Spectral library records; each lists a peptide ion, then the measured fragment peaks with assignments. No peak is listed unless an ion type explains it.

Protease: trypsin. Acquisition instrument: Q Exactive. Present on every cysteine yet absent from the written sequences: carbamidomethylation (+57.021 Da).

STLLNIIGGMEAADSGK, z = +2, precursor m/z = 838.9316
284.1606 : 100 [b_3-H2O]
922.3914 : 95 [y_10]
1035.4794 : 58 [y_11]
228.1340 : 52 [internal LN]
291.1669 : 47 [y_3]
548.2678 : 40 [y_6]
477.2282 : 37 [y_5]
302.1715 : 36 [b_3]
341.2182 : 35 [internal LLN]
406.1934 : 33 [y_4]
189.0864 : 25 [b_2]
200.1393 : 20 [internal LN-CO]
129.1021 : 19 [y_1-H2O]
1148.5466 : 17 [y_12]
199.1796 : 16 [internal LL-CO]
171.0761 : 15 [b_2-H2O]
677.3091 : 15 [y_7]
529.2985 : 13 [b_5]
147.1127 : 12 [y_1]
415.2542 : 12 [b_4]
808.3490 : 11 [y_8]
865.3693 : 10 [y_9]
512.2705 : 9 [b_5-NH3]
227.1748 : 9 [internal LL]
104.0531 : 7 [immonium M]
215.1395 : 7 [internal TL]
204.1341 : 6 [y_2]
389.1649 : 6 [y_4-NH3]
847.3551 : 5 [y_9-H2O]
246.0893 : 5 [internal GGM]
375.1359 : 4 [internal GGME]
130.0857 : 4 [y_1-NH3]
454.3042 : 4 [internal LLNI]
261.0892 : 4 [internal ME]
201.0858 : 4 [internal EA]
161.0919 : 4 [a_2]
359.1756 : 4 [internal IGGM]
187.1445 : 3 [internal TL-CO]
189.0704 : 3 [internal GM]
Confidence in the match: 99%

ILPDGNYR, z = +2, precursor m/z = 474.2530
721.3282 : 100 [y_6]
509.2485 : 90 [y_4]
624.2758 : 75 [y_5]
199.1810 : 51 [a_2]
175.1196 : 17 [y_1]
185.0924 : 12 [internal PD-CO]
136.0760 : 9 [immonium Y]
213.0875 : 9 [internal PD]
321.1559 : 8 [y_2-NH3]
227.1758 : 7 [b_2]
607.2474 : 6 [y_5-NH3]
158.0927 : 6 [y_1-NH3]
384.1531 : 5 [internal PDGN]
704.3000 : 5 [y_6-NH3]
172.0720 : 5 [internal GN]
492.2238 : 5 [y_4-NH3]
338.1828 : 4 [y_2]
112.0879 : 3 [immonium R-NH3]
287.0987 : 3 [internal DGN]
606.2652 : 3 [y_5-H2O]
270.1089 : 2 [internal PDG]
547.2145 : 2 [internal PDGNY]
435.1980 : 2 [y_3-NH3]
452.2250 : 1 [y_3]
834.4061 : 1 [y_7]
Confidence in the match: 99%